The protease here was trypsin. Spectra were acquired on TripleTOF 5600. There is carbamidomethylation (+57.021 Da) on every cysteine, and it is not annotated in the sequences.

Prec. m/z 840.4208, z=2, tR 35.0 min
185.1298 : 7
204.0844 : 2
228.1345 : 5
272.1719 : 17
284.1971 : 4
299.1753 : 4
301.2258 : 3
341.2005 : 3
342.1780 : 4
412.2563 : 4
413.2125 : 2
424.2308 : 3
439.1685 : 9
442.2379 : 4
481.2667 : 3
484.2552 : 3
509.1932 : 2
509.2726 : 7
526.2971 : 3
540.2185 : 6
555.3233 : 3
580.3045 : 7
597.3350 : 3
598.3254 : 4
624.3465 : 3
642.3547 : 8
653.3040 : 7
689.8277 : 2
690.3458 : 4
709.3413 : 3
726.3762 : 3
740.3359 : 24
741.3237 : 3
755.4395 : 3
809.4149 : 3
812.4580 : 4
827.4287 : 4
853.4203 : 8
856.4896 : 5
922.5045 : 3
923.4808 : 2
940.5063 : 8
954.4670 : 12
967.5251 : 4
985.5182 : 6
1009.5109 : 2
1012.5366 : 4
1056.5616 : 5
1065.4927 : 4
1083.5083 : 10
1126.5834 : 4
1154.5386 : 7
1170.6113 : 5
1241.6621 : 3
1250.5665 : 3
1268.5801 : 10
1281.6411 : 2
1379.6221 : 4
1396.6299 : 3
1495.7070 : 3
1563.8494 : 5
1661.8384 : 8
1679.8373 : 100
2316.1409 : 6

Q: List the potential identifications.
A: IAVQNAETLSLTS(ph)PR 0.99

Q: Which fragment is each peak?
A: 272.1719 y2 | 439.1685 y3 | 540.2185 y4 | 653.3040 y5 | 740.3359 y6 | 853.4203 y7 | 954.4670 y8 | 1083.5083 y9 | 1154.5386 y10 | 1268.5801 y11 | 1396.6299 y12 | 1495.7070 y13 | 185.1298 b2 | 284.1971 b3 | 412.2563 b4 | 526.2971 b5 | 597.3350 b6 | 726.3762 b7 | 827.4287 b8 | 940.5063 b9 | 1241.6621 b12 | 442.2379 y4-H3PO4 | 555.3233 y5-H3PO4 | 642.3547 y6-H3PO4 | 755.4395 y7-H3PO4 | 856.4896 y8-H3PO4 | 985.5182 y9-H3PO4 | 1065.4927 y9-H2O | 1056.5616 y10-H3PO4 | 1170.6113 y11-H3PO4 | 1250.5665 y11-H2O | 1379.6221 y12-NH3 | 689.8277 y12-H2O 2+ | 509.2726 b5-NH3 | 580.3045 b6-NH3 | 709.3413 b7-NH3 | 809.4149 b8-H2O | 922.5045 b9-H2O | 923.4808 b9-NH3 | 1679.8373 parent | 228.1345 internal VQ | 342.1780 internal VQN | 413.2125 internal AVQN

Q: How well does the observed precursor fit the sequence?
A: Compared with the calculated m/z (840.4218), the error amounts to -1.2 ppm.

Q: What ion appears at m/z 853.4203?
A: m/z 853.4203 represents y7, namely the last 7 residues (LSLTSPR), charge 1+.

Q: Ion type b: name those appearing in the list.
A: b2, b3, b4, b5, b6, b7, b8, b9 and b12.

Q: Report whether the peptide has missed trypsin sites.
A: Missed cleavages: none.